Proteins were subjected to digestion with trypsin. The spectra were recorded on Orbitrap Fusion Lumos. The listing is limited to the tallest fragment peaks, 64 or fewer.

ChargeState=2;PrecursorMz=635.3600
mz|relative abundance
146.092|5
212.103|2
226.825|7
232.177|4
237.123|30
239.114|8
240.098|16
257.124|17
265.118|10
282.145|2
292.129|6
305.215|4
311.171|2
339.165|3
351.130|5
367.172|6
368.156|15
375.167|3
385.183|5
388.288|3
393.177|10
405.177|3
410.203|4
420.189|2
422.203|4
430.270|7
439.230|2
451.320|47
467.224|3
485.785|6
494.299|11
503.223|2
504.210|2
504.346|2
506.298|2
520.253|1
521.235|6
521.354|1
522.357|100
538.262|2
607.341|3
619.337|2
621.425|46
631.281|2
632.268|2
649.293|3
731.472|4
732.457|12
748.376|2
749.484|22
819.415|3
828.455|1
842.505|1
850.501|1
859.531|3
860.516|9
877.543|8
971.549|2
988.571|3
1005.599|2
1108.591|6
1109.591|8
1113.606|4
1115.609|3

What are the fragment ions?
451.320 y1 +K[TMTpro] | 522.357 y2 +A | 621.425 y3 +V | 749.484 y4 +Q | 877.543 y5 +Q | 1005.599 y6 +Q | 265.118 b2 +TY | 393.177 b3 +Q | 521.235 b4 +Q | 649.293 b5 +Q | 504.346 y2-H2O | 731.472 y4-H2O | 732.457 y4-NH3 | 860.516 y5-NH3 | 988.571 y6-NH3 | 375.167 b3-H2O | 503.223 b4-H2O | 504.210 b4-NH3 | 631.281 b5-H2O | 632.268 b5-NH3 | 237.123 a2 | 257.124 int. QQ | 292.129 int. YQ | 385.183 int. QQQ | 420.189 int. YQQ | 305.215 intact tag

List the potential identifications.
1) TYQQQVAK[TMTpro], probability 99%

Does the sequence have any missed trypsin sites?
No.

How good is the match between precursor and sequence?
+0.4 ppm, based on a calculated m/z of 635.3597.